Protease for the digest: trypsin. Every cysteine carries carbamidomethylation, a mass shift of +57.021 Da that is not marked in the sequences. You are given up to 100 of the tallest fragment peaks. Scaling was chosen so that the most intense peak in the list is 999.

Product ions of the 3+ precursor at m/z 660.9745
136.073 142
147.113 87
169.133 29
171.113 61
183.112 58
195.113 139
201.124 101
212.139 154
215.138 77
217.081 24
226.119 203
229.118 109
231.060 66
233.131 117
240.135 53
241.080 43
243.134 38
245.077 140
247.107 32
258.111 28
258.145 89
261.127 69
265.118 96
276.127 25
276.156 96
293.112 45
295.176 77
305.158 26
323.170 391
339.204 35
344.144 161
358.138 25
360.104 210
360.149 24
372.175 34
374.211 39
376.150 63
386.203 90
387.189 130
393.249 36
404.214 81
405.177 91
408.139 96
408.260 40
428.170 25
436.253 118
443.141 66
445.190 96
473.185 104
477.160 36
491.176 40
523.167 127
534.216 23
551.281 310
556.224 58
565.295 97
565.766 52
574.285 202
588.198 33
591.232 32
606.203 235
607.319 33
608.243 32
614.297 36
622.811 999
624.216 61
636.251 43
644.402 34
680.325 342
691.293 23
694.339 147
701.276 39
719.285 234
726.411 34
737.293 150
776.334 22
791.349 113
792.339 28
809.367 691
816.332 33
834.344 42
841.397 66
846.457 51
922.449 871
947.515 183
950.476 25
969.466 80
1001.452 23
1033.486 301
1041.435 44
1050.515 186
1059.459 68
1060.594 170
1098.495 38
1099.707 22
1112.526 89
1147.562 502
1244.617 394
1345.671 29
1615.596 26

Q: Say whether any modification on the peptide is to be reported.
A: No, nothing to report.

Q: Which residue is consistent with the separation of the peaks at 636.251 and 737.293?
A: Difference 101.042, in line with threonine (T) (residue mass 101.048).

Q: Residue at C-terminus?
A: Lysine, written K.

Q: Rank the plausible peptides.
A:
#1 IDDEYTPPQIEEFQEK, 99%

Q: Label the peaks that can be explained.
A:
622.811  y(10)++
922.449  y(7)
809.367  y(6)
1147.562  y(9)
1244.617  y(10)
323.170  int(PPQ)
680.325  y(5)
551.281  y(4)
1033.486  y(8)-NH3
719.285  b(6)-H2O
360.104  int(DDE)
226.119  int(PQ)
574.285  y(9)++
1050.515  y(8)
344.144  b(3)
737.293  b(6)
694.339  int(PPQIEE)
136.073  Y immonium
245.077  int(DE)
195.113  int(PP)
387.189  y(3)-NH3
523.167  int(DDEY)
436.253  int(PPQI)
791.349  y(6)-H2O
229.118  b(2)
473.185  b(4)
201.124  a(2)
565.295  int(PPQIE)
408.139  int(DEY)
265.118  int(YT)
445.190  a(4)
276.156  y(2)
405.177  int(EFQ)
386.203  y(3)-H2O
258.145  y(2)-H2O
147.113  y(1)
404.214  y(3)
215.138  int(IE-CO)
1059.459  b(9)
231.060  int(DD)
565.766  y(9)-NH3++
293.112  int(EY)
636.251  b(5)
834.344  b(7)
243.134  int(IE)
614.297  y(10)-NH3++
339.204  int(PQI)
372.175  int(IEE)
816.332  b(7)-H2O
247.107  int(YT-H2O)
1345.671  y(11)
792.339  y(6)-NH3
217.081  int(DE-CO)
534.216  int(EEFQ)